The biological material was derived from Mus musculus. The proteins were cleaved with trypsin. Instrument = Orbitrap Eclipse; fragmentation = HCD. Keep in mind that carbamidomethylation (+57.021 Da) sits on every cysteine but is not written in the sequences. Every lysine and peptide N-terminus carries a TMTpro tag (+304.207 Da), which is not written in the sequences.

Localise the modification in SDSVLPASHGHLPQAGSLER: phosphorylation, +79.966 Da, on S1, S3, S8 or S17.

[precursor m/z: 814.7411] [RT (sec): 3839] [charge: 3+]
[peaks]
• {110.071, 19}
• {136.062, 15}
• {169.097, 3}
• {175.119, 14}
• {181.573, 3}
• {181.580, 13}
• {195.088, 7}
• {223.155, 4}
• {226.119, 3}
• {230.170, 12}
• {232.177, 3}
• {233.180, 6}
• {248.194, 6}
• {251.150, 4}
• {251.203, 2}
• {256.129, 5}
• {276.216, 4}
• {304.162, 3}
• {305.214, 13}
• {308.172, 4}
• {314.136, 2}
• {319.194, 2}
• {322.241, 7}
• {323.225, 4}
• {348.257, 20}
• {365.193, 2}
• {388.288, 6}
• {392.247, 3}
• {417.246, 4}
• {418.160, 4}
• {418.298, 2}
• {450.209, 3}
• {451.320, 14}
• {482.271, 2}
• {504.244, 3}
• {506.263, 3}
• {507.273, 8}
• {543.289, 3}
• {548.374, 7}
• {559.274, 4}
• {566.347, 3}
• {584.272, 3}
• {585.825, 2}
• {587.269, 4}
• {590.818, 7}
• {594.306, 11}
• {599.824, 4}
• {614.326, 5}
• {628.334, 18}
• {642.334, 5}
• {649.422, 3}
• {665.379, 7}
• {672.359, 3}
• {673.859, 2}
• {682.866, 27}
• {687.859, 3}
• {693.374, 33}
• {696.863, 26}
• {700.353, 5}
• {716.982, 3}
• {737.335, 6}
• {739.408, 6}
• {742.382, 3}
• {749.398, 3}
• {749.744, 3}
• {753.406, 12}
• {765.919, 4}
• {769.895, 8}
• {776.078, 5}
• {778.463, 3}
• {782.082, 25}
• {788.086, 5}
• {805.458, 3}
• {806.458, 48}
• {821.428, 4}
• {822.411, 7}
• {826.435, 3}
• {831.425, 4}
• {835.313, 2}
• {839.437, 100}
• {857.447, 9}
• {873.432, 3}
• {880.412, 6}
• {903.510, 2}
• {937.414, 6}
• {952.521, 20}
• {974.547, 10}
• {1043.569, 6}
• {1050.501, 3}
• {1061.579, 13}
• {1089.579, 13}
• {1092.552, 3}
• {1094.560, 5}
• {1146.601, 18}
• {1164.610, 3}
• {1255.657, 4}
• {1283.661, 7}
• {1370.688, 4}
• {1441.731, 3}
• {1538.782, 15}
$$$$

S17 accounts for b10++ at 628.334, b11++ at 696.863 and b8+ at 1061.579, which S8 cannot do. What is seen for b4+ at 693.374, b11++ at 696.863 and b5+ at 806.458 fits S17 and does not fit S3. On the basis of b4+ at 693.374, b11++ at 696.863 and b5+ at 806.458, the site that fits is S17, not S1. Position of the modification: S17. Written out: SDSVLPASHGHLPQAGS(ph)LER.

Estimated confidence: 99%
Fragment annotation:
110.071 imm H
169.097 int. PA
175.119 y1+
195.088 int. HG
223.155 int. HL-CO
226.119 int. PQ
251.150 int. HL
256.129 int. PAS
304.162 y2+
305.214 intact tag
308.172 int. GHL
392.247 b1+
417.246 y3+
450.209 int. PASHG
507.273 b2+
543.289 y5-H3PO4+
587.269 int. PASHGH
590.818 b9-H2O++
594.306 b3+
599.824 b9++
614.326 y6-H3PO4+
628.334 b10++
642.334 y12-H3PO4++
665.379 a4+
687.859 b11-H2O++
693.374 b4+
696.863 b11++
742.382 y7-H3PO4+
753.406 b12++
769.895 y15-H3PO4++
778.463 a5+
782.082 precursor-H3PO4+++
806.458 b5+
826.435 y16-H3PO4++
839.437 y8-H3PO4+
857.447 b14-NH3++
903.510 b6+
937.414 y8+
952.521 y9-H3PO4+
974.547 b7+
1043.569 b8-H2O+
1050.501 y9+
1061.579 b8+
1089.579 y10-H3PO4+
1146.601 y11-H3PO4+
1255.657 b10+
1283.661 y12-H3PO4+
1370.688 y13-H3PO4+
1441.731 y14-H3PO4+
1538.782 y15-H3PO4+